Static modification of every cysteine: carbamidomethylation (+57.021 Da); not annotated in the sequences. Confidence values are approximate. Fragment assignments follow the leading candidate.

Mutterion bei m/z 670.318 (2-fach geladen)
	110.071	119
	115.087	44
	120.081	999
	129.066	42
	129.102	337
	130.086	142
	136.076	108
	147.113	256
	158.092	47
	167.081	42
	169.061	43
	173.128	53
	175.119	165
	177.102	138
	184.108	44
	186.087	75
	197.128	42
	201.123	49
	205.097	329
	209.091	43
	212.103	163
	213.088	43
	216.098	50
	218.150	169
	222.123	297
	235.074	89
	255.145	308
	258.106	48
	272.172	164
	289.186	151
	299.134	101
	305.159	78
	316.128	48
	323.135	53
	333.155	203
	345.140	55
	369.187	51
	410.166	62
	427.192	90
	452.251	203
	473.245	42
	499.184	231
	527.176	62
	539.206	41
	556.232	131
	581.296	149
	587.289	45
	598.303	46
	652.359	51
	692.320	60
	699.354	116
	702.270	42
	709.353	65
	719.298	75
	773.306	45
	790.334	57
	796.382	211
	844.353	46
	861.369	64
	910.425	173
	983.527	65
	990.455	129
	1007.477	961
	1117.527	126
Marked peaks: 147.113 y1, 218.150 y2, 289.186 y3, 452.251 y4, 581.296 y5, 709.353 y6, 796.382 y7, 910.425 y8, 1007.477 y9, 205.097 b2, 333.155 b3, 129.102 y1-18, 130.086 y1-17, 201.123 y2-17, 692.320 y6-17, 990.455 y9-17, 1117.527 y10-18, 316.128 b3-17, 177.102 a2, 305.159 a3, 158.092 internal GQ-28, 184.108 internal PN-28, 186.087 internal GQ, 212.103 internal PN, 216.098 internal SQ, 258.106 internal QE, 299.134 internal PNS, 345.140 internal SQE, 427.192 internal QPNS, 556.232 internal PNSQE, 719.298 internal PNSQEY, 120.081 Imm-F, 136.076 Imm-Y
Match: FGQPNSQEYAAK (almost certain, 99%)
PTMs: none | Chemical formula: C59H86N16O20 | Monoisotopic mass: 1338.6204 Da | Cleavages seen: 10 of 11

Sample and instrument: Organisms in this study: Spodoptera frugiperda and Trichoplusia ni. Recorded for this sample: strain: Sf21; material: cells; extract: tryptic peptides, high pH reversed-phase prefractionated; method: MaxQuant Andromeda peak list, HCD FTMS. Protease: trypsin. Where isotope peaks gave a fragment's charge, it was converted to its singly charged m/z.